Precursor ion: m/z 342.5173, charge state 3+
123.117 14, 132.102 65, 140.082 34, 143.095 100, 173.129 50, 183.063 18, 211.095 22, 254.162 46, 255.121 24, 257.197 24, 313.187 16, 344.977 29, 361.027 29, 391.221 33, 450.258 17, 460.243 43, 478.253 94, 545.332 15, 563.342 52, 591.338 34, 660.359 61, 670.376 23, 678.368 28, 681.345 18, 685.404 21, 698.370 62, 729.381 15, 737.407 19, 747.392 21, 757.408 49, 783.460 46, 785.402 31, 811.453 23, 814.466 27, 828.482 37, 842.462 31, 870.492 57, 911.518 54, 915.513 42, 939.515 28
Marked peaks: [(132.10, "y1 +L"), (254.16, "b2 +RP"), (391.22, "b3 +H"), (478.25, "b4 +S"), (591.34, "b5 +L"), (678.37, "b6 +S"), (460.24, "b4-H2O"), (660.36, "b6-H2O"), (747.39, "b7-H2O"), (450.26, "a4"), (563.34, "a5")]
ID: RPHSLSSEL
Confidence in the match: 99%
Elemental formula: C43H72N14O15; Calculated monoisotopic mass: 1024.5302 Da; Precursor mass error: -0.1 ppm; Intensity explained: 34%; Backbone bonds with an ion: 6 of 8; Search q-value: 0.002; From protein: Integrin alpha-E (ITGAE, P38570); Position in protein: 114-122; Protein's organism: Homo sapiens; Precursor neutral mass: 1024.530 Da; Stretches of unproven order: R1-P2, S7-E8

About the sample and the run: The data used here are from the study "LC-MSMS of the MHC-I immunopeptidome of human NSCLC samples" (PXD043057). The sample material stems from Homo sapiens. Experimental condition: material: lung tumor tissue; clinical group: non-small cell lung carcinoma; extract: MHC class I immunoprecipitation (W6/32), eluted peptides. Proteolytic digestion was not part of the sample preparation. Instrument | orbitrap.